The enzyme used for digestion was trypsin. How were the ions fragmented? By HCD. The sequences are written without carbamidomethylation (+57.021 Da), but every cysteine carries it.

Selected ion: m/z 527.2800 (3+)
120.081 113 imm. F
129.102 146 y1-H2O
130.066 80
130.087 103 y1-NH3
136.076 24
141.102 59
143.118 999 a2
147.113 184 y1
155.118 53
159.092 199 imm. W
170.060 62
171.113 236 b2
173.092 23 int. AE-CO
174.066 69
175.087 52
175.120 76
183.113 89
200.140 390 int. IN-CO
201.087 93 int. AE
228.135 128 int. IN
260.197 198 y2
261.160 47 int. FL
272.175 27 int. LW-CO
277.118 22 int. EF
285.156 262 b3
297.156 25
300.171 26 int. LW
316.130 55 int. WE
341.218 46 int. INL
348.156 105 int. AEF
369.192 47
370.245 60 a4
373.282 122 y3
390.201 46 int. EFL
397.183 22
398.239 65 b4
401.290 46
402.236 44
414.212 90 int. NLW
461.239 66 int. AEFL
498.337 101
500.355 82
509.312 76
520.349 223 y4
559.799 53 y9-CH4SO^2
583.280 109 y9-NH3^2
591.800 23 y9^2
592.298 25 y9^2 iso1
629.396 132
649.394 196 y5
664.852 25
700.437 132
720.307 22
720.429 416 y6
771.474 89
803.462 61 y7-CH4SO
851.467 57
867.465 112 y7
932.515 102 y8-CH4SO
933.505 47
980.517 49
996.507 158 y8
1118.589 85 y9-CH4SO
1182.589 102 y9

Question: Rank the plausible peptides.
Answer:
1. GINLWEM(+15.99)AEFLLK, 99%

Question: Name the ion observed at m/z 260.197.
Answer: m/z 260.197 is y2: the last 2 residues (LK), charge 1+.